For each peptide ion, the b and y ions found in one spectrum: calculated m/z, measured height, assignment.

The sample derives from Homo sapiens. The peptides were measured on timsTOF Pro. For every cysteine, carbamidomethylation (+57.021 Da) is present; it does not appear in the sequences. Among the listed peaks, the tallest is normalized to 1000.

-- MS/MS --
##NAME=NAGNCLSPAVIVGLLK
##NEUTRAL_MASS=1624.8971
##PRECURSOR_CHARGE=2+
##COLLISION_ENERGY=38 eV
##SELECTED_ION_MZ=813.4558
| Peak m/z | rel. int. | ion |
| --- | --- | --- |
| 357.152 | 895 | b4 |
| 430.302 | 562 | y4 |
| 517.182 | 1000 | b5 |
| 529.371 | 728 | y5 |
| 630.266 | 728 | b6 |
| 642.455 | 702 | y6 |
| 717.298 | 562 | b7 |
| 741.523 | 763 | y7 |
| 812.560 | 728 | y8 |
| 909.613 | 667 | y9 |
| 984.457 | 562 | b10 |
| 996.645 | 869 | y10 |
| 1109.729 | 447 | y11 |
| 1196.609 | 465 | b12 |
| 1253.631 | 614 | b13 |
| 1269.760 | 377 | y12 |
| 1383.803 | 702 | y13 |

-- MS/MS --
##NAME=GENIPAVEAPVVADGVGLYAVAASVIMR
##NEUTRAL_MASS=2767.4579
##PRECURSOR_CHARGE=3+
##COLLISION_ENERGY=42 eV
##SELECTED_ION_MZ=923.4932
| Peak m/z | rel. int. | ion |
| --- | --- | --- |
| 301.114 | 1000 | b3 |
| 414.198 | 419 | b4 |
| 518.312 | 521 | y4 |
| 605.344 | 140 | y5 |
| 676.381 | 650 | y6 |
| 681.357 | 484 | b7 |
| 747.418 | 414 | y7 |
| 846.461 | 355 | y17 2+ |
| 846.487 | 936 | y8 |
| 881.436 | 446 | b9 |
| 917.524 | 360 | y9 |
| 1080.587 | 468 | y10 |
| 1176.626 | 409 | b12 |
| 1178.141 | 247 | y24 2+ |
| 1250.693 | 108 | y12 |

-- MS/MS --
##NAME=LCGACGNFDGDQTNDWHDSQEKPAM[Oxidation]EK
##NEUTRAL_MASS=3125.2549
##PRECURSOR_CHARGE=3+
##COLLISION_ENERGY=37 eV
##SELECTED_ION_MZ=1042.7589
| Peak m/z | rel. int. | ion |
| --- | --- | --- |
| 274.122 | 664 | b2 |
| 402.181 | 437 | b4 |
| 591.281 | 1000 | y5 |
| 880.344 | 386 | b8 |
| 1254.522 | 857 | y21 2+ |
| 1427.077 | 782 | y25 2+ |

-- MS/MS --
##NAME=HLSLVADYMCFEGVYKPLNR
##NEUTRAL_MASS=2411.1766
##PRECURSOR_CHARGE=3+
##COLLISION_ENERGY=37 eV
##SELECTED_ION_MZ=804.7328
| Peak m/z | rel. int. | ion |
| --- | --- | --- |
| 251.150 | 434 | b2 |
| 338.182 | 789 | b3 |
| 445.266 | 801 | y7 2+ |
| 451.266 | 367 | b4 |
| 473.777 | 440 | y8 2+ |
| 499.299 | 1000 | y4 |
| 550.335 | 639 | b5 |
| 627.394 | 271 | y5 |
| 736.399 | 325 | b7 |
| 790.457 | 374 | y6 |
| 838.900 | 645 | y13 2+ |
| 889.525 | 337 | y7 |
| 899.462 | 572 | b8 |
| 931.932 | 470 | y15 2+ |
| 946.547 | 765 | y8 |
| 981.466 | 289 | y16 2+ |
| 1030.503 | 60 | b9 |
| 1038.008 | 705 | y17 2+ |
| 1062.518 | 319 | b18 2+ |
| 1075.589 | 205 | y9 |
| 1081.524 | 608 | y18 2+ |
| 1138.066 | 590 | y19 2+ |
| 1190.533 | 289 | b10 |
| 1222.658 | 301 | y10 |
| 1382.688 | 578 | y11 |
| 1676.792 | 452 | y13 |

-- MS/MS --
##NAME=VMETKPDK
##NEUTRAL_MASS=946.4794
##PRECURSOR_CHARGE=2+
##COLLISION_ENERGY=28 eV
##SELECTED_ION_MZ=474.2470
| Peak m/z | rel. int. | ion |
| --- | --- | --- |
| 359.193 | 1000 | y3 |
| 487.287 | 385 | y4 |
| 588.335 | 506 | y5 |
| 717.378 | 428 | y6 |
| 848.418 | 550 | y7 |

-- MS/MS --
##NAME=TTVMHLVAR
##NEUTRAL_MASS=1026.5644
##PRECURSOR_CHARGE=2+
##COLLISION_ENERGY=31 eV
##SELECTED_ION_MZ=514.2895
| Peak m/z | rel. int. | ion |
| --- | --- | --- |
| 345.224 | 443 | y3 |
| 433.212 | 591 | b4 |
| 458.309 | 1000 | y4 |
| 570.270 | 403 | b5 |
| 595.367 | 846 | y5 |
| 683.354 | 543 | b6 |
| 726.408 | 645 | y6 |
| 782.423 | 134 | b7 |
| 825.476 | 792 | y7 |

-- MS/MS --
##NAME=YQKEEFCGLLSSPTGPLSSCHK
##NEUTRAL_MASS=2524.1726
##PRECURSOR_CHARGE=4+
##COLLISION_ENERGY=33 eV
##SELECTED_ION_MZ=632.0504
| Peak m/z | rel. int. | ion |
| --- | --- | --- |
| 284.172 | 25 | y2 |
| 292.129 | 343 | b2 |
| 309.637 | 255 | y5 2+ |
| 414.705 | 236 | y7 2+ |
| 420.224 | 323 | b3 |
| 443.216 | 282 | y8 2+ |
| 444.202 | 310 | y3 |
| 493.740 | 260 | y9 2+ |
| 521.719 | 337 | b8 2+ |
| 531.234 | 753 | y4 |
| 542.266 | 1000 | y10 2+ |
| 549.267 | 392 | b4 |
| 585.782 | 260 | y11 2+ |
| 618.266 | 373 | y5 |
| 629.298 | 310 | y12 2+ |
| 678.309 | 148 | b5 |
| 678.319 | 244 | b11 2+ |
| 685.840 | 266 | y13 2+ |
| 731.350 | 518 | y6 |
| 742.382 | 216 | y14 2+ |
| 770.893 | 195 | y15 2+ |
| 825.378 | 211 | b6 |
| 828.403 | 562 | y7 |
| 849.396 | 27 | b15 2+ |
| 850.908 | 263 | y16 2+ |
| 885.425 | 597 | y8 |
| 985.408 | 184 | b7 |
| 986.472 | 501 | y9 |
| 1042.430 | 583 | b8 |
| 1053.485 | 121 | y19 2+ |
| 1083.525 | 208 | y10 |
| 1155.514 | 79 | b9 |
| 1170.557 | 225 | y11 |
| 1257.589 | 30 | y12 |
| 1268.598 | 427 | b10 |

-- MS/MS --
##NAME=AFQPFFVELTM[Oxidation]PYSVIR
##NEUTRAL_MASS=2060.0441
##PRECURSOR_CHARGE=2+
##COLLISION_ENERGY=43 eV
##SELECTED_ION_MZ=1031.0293
| Peak m/z | rel. int. | ion |
| --- | --- | --- |
| 347.171 | 1000 | b3 |
| 734.420 | 537 | y6 |
| 738.361 | 409 | b6 |
| 837.429 | 396 | b7 |
| 881.455 | 443 | y7 |
| 966.472 | 463 | b8 |
| 982.503 | 604 | y8 |
| 1079.556 | 215 | b9 |
| 1095.587 | 383 | y9 |
| 1224.629 | 389 | y10 |
| 1323.698 | 383 | y11 |

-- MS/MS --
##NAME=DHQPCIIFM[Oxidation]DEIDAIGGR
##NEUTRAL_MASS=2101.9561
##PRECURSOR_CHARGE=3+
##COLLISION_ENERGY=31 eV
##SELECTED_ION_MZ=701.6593
| Peak m/z | rel. int. | ion |
| --- | --- | --- |
| 473.283 | 948 | y5 |
| 506.239 | 1000 | b8 2+ |
| 579.757 | 890 | b9 2+ |
| 588.310 | 405 | y6 |
| 637.271 | 486 | b10 2+ |
| 638.235 | 399 | b5 |
| 701.394 | 717 | y7 |
| 701.792 | 607 | b11 2+ |
| 751.319 | 555 | b6 |
| 830.437 | 428 | y8 |
| 864.403 | 757 | b7 |
| 945.464 | 289 | y9 |
| 1011.472 | 451 | b8 |
| 1092.499 | 382 | y10 |
| 1239.567 | 249 | y11 |